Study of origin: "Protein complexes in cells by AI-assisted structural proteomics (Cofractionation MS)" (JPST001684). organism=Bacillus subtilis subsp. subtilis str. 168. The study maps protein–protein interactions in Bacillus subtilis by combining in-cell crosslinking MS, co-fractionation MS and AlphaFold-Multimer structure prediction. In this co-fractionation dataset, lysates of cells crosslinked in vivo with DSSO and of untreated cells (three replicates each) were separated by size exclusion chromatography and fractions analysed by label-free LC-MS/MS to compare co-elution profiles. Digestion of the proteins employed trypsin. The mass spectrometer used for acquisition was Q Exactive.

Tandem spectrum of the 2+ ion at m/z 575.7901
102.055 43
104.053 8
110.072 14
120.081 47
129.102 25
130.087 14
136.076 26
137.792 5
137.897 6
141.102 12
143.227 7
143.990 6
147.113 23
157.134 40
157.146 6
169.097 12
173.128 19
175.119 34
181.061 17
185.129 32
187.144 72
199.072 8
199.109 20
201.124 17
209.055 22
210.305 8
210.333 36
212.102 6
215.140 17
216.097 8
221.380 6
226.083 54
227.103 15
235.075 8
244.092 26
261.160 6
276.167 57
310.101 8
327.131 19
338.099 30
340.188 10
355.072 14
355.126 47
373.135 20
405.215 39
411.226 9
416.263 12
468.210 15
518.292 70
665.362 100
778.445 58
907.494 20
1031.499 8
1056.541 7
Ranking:
1) ENELFIETR, confident
Mods: none
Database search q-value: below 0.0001
Protein's organism: Bacillus subtilis
Measured neutral mass: 1149.566 Da
Order not fixed by the main ion series: E1-N2, I6-E7
Matched peaks:
102.055 43 a1
104.053 8 n/a
110.072 14 n/a
120.081 47 imm(F)
129.102 25 n/a
130.087 14 n/a
136.076 26 n/a
137.792 5 n/a
137.897 6 n/a
141.102 12 n/a
143.227 7 n/a
143.990 6 n/a
147.113 23 n/a
157.134 40 n/a
157.146 6 n/a
169.097 12 n/a
173.128 19 n/a
175.119 34 y1
181.061 17 n/a
185.129 32 n/a
187.144 72 n/a
199.072 8 n/a
199.109 20 n/a
201.124 17 n/a
209.055 22 n/a
210.305 8 n/a
210.333 36 n/a
212.102 6 n/a
215.140 17 n/a
216.097 8 a2
221.380 6 n/a
226.083 54 b2-H2O
227.103 15 n/a
235.075 8 n/a
244.092 26 b2
261.160 6 internal-LF
276.167 57 y2
310.101 8 n/a
327.131 19 n/a
338.099 30 n/a
340.188 10 n/a
355.072 14 n/a
355.126 47 b3-H2O
373.135 20 b3
405.215 39 n/a
411.226 9 n/a
416.263 12 n/a
468.210 15 b4-H2O
518.292 70 y4
665.362 100 y5
778.445 58 y6
907.494 20 y7
1031.499 8 n/a
1056.541 7 n/a